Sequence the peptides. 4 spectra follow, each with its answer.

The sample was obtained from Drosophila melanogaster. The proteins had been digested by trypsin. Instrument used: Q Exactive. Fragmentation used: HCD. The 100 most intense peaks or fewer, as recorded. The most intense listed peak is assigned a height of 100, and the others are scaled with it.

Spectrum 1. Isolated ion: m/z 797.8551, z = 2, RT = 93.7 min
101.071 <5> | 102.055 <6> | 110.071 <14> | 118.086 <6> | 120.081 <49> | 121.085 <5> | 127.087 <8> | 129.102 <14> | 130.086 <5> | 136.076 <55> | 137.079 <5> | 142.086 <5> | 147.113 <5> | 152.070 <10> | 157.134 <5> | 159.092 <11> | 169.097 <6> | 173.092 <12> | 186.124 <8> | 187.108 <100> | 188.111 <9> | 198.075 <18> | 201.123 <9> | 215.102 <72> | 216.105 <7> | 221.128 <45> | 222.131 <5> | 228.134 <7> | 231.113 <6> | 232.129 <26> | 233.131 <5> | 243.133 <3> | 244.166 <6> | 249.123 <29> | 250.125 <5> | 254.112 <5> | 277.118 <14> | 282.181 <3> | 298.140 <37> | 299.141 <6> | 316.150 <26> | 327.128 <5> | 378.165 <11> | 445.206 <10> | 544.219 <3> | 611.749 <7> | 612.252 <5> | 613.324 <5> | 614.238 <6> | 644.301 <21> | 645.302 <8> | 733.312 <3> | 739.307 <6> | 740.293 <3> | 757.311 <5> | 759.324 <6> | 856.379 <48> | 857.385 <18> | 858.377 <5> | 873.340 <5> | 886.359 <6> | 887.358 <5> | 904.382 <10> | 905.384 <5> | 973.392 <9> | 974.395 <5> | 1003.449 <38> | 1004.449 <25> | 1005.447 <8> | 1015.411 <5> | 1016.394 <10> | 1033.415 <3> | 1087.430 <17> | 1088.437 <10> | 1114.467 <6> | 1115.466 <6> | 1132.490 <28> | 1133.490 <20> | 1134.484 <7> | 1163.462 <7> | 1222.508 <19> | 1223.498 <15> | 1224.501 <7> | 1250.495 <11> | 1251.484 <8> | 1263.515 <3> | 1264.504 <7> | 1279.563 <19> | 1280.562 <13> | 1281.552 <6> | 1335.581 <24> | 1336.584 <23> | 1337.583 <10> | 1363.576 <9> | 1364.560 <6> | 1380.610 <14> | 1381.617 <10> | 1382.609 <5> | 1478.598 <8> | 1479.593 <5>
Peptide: DVTFEFPDNYLNV, carrying a sodium ion in place of a proton (+21.982 Da) at an undetermined site
Confidence: probable, 90%
Protein's organism: Drosophila melanogaster
Marked peaks:
mz,ion
187.108,a2+
215.102,b2+
136.076,imm Y
120.081,imm F
856.379,y7+
221.128,internal TF-CO
1003.449,y8+
298.140,b3-H2O+
249.123,internal TF
1132.490,y9+
232.129,y2+
316.150,b3+
1004.449,y8+ isotope
1335.581,a11+
1336.584,a11+ isotope
1133.490,y9+ isotope
1222.508,a10+
1279.563,y10+
857.385,y7+ isotope
1087.430,b9+
277.118,internal FE
1380.610,y11+
1280.562,y10+ isotope
378.165,internal TFE
1250.495,b10+
1088.437,b9+ isotope
445.206,b4-H2O+
1337.583,a11+ 2nd isotope
1381.617,y11+ isotope
973.392,b8+
1363.576,b11+
201.123,internal VT
188.111,a2+ isotope
1005.447,y8+ 2nd isotope
228.134,internal LN
1134.484,y9+ 2nd isotope
216.105,b2+ isotope
299.141,b3-H2O+ isotope
231.113,internal TF-H2O
118.086,y1+
759.324,y6+
102.055,imm E
1382.609,y11+ 2nd isotope
250.125,internal TF isotope
974.395,b8+ isotope
137.079,imm Y isotope
121.085,imm F isotope
222.131,internal TF-CO isotope
233.131,y2+ isotope

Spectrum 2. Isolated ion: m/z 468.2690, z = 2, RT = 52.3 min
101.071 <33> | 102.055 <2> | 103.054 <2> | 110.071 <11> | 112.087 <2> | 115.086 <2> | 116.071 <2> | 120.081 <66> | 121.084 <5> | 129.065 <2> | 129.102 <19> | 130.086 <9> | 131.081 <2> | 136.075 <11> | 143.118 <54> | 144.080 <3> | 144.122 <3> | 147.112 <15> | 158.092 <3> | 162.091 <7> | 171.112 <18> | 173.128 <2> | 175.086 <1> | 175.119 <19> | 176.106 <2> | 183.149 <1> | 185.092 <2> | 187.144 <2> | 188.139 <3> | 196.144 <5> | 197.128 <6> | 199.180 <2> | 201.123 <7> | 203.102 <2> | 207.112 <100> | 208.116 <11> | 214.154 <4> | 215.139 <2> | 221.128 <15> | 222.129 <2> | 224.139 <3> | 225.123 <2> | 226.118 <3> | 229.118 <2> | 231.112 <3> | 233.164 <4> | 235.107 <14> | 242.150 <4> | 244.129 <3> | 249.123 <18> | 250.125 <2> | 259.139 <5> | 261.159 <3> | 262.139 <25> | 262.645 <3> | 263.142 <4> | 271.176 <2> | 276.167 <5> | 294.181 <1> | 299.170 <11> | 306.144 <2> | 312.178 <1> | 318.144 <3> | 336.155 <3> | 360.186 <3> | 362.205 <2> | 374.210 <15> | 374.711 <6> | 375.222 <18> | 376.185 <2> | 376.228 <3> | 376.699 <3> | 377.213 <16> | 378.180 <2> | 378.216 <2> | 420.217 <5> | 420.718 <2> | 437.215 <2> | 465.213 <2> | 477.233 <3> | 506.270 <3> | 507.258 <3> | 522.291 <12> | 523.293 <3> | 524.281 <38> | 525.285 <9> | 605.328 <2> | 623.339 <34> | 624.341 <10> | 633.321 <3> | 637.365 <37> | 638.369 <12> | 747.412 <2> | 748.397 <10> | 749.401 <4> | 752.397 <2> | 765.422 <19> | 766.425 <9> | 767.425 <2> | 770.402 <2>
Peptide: GLQLFTTR
Confidence: confident, 99%
Protein's organism: Drosophila melanogaster
Marked peaks:
mz,ion
120.081,imm F
143.118,a2+
524.281,y4+
637.365,y5+
101.071,imm Q
765.422,y6+
175.119,y1+
171.112,b2+
249.123,internal FT
377.213,y3+
221.128,internal FT-CO
374.210,y6-H2O++
638.369,y5+ isotope
299.170,b3+
748.397,y6-NH3+
766.425,y6+ isotope
525.285,y4+ isotope
374.711,y6-H2O++ isotope
276.167,y2+
259.139,y2-NH3+
121.084,imm F isotope
233.164,internal LF-CO
214.154,internal LQ-CO
242.150,internal LQ
749.401,y6-NH3+ isotope
158.092,y1-NH3+
231.112,internal FT-H2O
506.270,y4-H2O+
144.122,a2+ isotope
507.258,y4-NH3+
261.159,internal LF
360.186,y3-NH3+
262.645,y4++
362.205,internal LFT
112.087,imm R-NH3
203.102,internal TT
747.412,y6-H2O+
250.125,internal FT isotope
222.129,internal FT-CO isotope
271.176,a3+
185.092,internal TT-H2O
378.216,y3+ isotope
767.425,y6+ 2nd isotope

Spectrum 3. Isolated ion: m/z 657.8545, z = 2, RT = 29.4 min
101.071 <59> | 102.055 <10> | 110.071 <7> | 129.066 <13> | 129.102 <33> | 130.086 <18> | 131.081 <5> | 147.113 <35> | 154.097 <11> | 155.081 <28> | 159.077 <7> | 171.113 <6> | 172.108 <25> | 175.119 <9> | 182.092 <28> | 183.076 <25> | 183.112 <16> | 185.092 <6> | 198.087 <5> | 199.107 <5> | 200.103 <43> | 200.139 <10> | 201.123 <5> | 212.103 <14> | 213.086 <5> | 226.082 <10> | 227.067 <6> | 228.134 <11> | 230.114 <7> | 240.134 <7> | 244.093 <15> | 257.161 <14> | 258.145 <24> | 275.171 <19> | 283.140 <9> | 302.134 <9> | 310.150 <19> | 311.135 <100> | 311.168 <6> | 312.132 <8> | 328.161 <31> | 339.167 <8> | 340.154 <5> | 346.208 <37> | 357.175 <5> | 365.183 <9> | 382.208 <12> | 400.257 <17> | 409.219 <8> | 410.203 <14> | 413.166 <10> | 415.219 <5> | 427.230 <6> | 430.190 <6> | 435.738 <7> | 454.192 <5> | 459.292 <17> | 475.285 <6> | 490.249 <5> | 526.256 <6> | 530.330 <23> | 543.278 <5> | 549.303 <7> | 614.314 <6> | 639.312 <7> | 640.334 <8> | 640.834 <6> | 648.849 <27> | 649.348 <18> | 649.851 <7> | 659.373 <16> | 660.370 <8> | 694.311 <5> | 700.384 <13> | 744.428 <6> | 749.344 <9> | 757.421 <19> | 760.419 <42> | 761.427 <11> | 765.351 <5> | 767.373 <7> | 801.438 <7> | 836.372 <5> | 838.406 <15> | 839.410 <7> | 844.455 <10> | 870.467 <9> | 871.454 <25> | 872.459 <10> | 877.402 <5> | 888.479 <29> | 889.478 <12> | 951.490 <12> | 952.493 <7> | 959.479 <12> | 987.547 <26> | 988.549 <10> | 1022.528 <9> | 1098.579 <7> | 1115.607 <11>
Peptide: QAQVQTEALAQK
Confidence: confident, 99%
Protein's organism: Drosophila melanogaster
Marked peaks:
mz,ion
311.135,b3-NH3+
101.071,a1+
200.103,b2+
760.419,y7+
346.208,y3+
147.113,y1+
129.102,y1-H2O+
328.161,b3+
888.479,y8+
182.092,b2-H2O+
648.849,p-H2O++
987.547,y9+
172.108,a2+
183.076,b2-NH3+
871.454,y8-NH3+
258.145,y2-NH3+
530.330,y5+
310.150,b3-H2O+
275.171,y2+
649.348,p-H2O++ isotope
130.086,y1-NH3+
459.292,y4+
838.406,b8-H2O+
257.161,y2-H2O+
410.203,b4-NH3+
212.103,internal QT-H2O
889.478,y8+ isotope
951.490,b9-H2O+
1115.607,y10+
761.427,y7+ isotope
228.134,internal QV
200.139,internal QV-CO
988.549,y9+ isotope
872.459,y8-NH3+ isotope
102.055,imm E
302.134,internal TEA
870.467,y8-H2O+
1022.528,b10-H2O+
409.219,b4-H2O+
1098.579,y10-NH3+
952.493,b9-H2O+ isotope
767.373,b7-H2O+
839.410,b8-H2O+ isotope
639.312,b6-NH3+
230.114,internal QT
649.851,p-H2O++ 2nd isotope
435.738,y8-H2O++
549.303,y10-H2O++
427.230,b4+
430.190,internal QTEA
415.219,internal TEAL

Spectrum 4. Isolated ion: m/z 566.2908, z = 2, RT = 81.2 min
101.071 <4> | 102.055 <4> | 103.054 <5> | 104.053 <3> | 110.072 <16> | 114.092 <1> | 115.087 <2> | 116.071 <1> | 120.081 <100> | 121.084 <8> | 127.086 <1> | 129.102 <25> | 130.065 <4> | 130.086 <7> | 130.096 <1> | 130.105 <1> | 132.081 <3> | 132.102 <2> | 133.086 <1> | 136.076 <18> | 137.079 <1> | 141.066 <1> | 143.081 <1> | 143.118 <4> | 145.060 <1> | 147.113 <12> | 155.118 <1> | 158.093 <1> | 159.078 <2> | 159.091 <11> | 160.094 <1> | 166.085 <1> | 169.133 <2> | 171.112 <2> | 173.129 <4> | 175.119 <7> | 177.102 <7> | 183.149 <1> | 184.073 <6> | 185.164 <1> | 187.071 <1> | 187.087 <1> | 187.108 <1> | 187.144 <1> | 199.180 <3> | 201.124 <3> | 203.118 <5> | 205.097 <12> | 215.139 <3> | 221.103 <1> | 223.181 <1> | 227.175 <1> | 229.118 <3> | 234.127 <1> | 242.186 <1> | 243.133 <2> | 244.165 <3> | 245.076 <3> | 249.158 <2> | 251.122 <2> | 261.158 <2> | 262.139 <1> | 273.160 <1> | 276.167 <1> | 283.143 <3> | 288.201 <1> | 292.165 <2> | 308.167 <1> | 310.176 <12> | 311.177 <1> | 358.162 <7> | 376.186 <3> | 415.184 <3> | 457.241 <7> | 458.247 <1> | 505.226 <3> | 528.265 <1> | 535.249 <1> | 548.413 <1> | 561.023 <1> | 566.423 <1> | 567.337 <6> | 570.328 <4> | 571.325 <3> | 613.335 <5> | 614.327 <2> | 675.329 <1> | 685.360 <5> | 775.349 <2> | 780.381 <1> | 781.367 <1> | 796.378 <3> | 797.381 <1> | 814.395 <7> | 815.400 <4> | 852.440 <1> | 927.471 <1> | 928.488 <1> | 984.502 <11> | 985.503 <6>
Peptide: FGLEDLFYK
Confidence: confident, 99%
Protein's organism: Drosophila melanogaster
Marked peaks:
mz,ion
120.081,imm F
129.102,y1-H2O+
136.076,imm Y
205.097,b2+
310.176,y2+
147.113,y1+
984.502,y8+
121.084,imm F isotope
130.086,y1-NH3+
358.162,internal LED
814.395,y6+
457.241,y3+
177.102,a2+
985.503,y8+ isotope
685.360,y5+
570.328,y4+
815.400,y6+ isotope
102.055,imm E
143.118,internal GL-CO
229.118,internal DL
201.124,internal DL-CO
415.184,internal GLED
215.139,internal LE-CO
796.378,y6-H2O+
245.076,internal ED
376.186,internal DLF
505.226,internal EDLF
243.133,internal LE
171.112,internal GL
292.165,y2-H2O+
261.158,internal LF
927.471,y7+
458.247,y3+ isotope
311.177,y2+ isotope
187.087,b2-H2O+
137.079,imm Y isotope
675.329,b6+
797.381,y6-H2O+ isotope